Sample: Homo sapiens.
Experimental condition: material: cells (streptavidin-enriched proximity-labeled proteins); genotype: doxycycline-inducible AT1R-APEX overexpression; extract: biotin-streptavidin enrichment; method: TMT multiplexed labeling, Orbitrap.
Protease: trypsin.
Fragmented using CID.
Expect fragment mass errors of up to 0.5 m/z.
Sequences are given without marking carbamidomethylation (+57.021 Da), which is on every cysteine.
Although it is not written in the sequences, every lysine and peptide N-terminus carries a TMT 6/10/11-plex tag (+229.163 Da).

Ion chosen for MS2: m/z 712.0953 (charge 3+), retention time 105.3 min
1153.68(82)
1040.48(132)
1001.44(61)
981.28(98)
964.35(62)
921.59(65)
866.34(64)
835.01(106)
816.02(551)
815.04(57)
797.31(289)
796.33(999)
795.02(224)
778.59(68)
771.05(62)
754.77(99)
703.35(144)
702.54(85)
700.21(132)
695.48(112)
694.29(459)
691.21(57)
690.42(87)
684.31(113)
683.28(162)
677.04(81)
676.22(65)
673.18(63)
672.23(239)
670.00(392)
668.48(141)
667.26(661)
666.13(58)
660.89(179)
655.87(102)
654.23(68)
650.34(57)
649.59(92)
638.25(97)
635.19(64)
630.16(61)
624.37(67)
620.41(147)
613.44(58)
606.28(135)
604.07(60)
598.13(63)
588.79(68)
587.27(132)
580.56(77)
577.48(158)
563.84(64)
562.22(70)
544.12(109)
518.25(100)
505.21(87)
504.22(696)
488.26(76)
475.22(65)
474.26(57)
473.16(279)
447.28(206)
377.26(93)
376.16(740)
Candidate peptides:
1) VLGALLPFLDAQYQK (99%)
Modifications: only the fixed ones
Elemental formula: C96[13C]8H166N20[15N]2O25
Theoretical neutral mass: 2133.2604 Da
Share of listed intensity explained: 54%
Bond coverage: 9 of 14
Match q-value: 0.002
Observed mass: 2133.264 Da
Order not shown by the fragments: V1-L5, A11-Q12
Annotation:
376.16	y1+
377.26	y1+ iso1
447.28	b7++
504.22	y2+
505.21	y2+ iso1
577.48	b9++
660.89	y9-H2O++
667.26	y3+
670.00	y9++
683.28	b5+
796.33	b6+
797.31	b6+ iso1
816.02	b13++
866.34	y5+
964.35	y6-NH3+
981.28	y6+
1040.48	b8+
1153.68	b9+